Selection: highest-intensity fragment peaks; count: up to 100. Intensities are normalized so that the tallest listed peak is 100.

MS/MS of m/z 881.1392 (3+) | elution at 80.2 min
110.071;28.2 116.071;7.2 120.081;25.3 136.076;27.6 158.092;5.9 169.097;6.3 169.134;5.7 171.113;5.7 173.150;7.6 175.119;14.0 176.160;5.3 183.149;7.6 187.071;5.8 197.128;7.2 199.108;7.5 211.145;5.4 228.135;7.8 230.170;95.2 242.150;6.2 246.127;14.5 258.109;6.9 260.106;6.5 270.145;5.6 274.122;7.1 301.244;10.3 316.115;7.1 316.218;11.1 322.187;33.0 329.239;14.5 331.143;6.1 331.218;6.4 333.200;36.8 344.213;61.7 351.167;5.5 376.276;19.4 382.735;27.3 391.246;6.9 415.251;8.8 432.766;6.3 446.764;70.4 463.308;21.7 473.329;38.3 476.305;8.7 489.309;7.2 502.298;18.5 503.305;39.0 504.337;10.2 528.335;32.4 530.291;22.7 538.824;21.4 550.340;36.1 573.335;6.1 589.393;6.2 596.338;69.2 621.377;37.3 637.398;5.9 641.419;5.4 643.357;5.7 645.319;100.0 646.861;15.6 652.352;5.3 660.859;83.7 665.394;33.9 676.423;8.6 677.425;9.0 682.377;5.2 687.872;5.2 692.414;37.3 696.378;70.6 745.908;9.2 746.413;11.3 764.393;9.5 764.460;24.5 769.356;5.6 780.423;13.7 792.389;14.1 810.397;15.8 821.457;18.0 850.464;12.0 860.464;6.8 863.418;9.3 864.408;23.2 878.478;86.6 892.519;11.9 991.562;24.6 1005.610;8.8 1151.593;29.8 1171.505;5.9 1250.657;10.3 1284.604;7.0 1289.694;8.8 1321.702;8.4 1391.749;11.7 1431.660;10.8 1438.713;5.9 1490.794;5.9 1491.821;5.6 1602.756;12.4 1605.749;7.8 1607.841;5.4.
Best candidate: [TMT6plex]-NALHVQLADEAVC[Carbamidomethyl]IGEAASSK[TMT6plex] [99%]
Mods: a TMT 6/10/11-plex tag on the N-terminus, carbamidomethylation on C13 and a TMT 6/10/11-plex tag on K21
Elemental formula: C107[13C]8H191N29[15N]2O37S
Matched intensity: 66%
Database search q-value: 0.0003
Protein match: Biotin carboxylase (accC, Q54755)
Position in protein: 39-59
Explained peaks:
230.170 → intact tag
878.478 → y7+
660.859 → b10++
696.378 → b11++
446.764 → b6++
596.338 → b9++
344.213 → b1+
503.305 → b7++
621.377 → y4+
692.414 → y5+
333.200 → b4++
550.340 → y3+
665.394 → b4+
322.187 → int(ALH)
528.335 → b3+
1151.593 → y9+
110.071 → H immonium
382.735 → b5++
991.562 → y8+
764.460 → b5+
463.308 → y2+
538.824 → b8++
376.276 → y1+
821.457 → y6+
810.397 → y14-NH3++
246.127 → int(C[Carbamidomethyl]I-CO)
892.519 → b6+
1391.749 → b11+
746.413 → b12++ isotope
316.218 → a1+
1250.657 → y10+
745.908 → b12++
415.251 → b2+
1005.610 → b7+
1321.702 → y11+
228.135 → int(VQ)
316.115 → int(ADE)
274.122 → int(C[Carbamidomethyl]I)
258.109 → int(GEA)
860.464 → y7-H2O+
260.106 → int(VC[Carbamidomethyl])
242.150 → int(QL)
331.143 → int(AVC[Carbamidomethyl])
637.398 → a4+
187.071 → int(AD)
171.113 → int(AV)
652.352 → b10-NH3++

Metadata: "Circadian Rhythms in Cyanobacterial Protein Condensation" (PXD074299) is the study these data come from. organism=Synechococcus elongatus PCC 7942 = FACHB-805. Enzyme: trypsin. Precursors were fragmented using HCD; instrument: Orbitrap Fusion Lumos.